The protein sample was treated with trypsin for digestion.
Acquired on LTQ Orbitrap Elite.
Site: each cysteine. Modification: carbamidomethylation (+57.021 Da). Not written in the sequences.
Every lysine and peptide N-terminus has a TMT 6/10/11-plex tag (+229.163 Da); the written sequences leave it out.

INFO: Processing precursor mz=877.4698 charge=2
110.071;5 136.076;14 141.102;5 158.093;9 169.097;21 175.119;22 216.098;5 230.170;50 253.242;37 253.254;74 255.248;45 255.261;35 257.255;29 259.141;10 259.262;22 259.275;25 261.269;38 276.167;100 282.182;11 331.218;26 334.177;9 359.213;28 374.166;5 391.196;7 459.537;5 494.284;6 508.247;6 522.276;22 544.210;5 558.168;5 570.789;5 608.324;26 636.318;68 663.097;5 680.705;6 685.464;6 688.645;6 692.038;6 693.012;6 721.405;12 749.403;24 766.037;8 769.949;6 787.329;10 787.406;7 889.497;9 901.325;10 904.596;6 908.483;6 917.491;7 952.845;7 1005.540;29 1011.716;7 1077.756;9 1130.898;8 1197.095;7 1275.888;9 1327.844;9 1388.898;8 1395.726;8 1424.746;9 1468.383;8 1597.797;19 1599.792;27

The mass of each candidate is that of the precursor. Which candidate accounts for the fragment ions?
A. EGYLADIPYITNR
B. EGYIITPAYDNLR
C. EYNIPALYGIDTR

The answer is C.

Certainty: secure
Peak annotations: 175.12 y1, 276.17 y2, 391.20 y3, 908.48 y8, 1005.54 y9, 1395.73 y12, 359.21 b1, 522.28 b2, 636.32 b3, 749.40 b4, 917.49 b6, 158.09 y1-NH3, 259.14 y2-NH3, 374.17 y3-NH3, 331.22 a1, 494.28 a2, 608.32 a3, 721.41 a4, 889.50 a6, 282.18 internal IPA, 334.18 internal LYG, 136.08 Imm-Y, 230.17 cleaved tag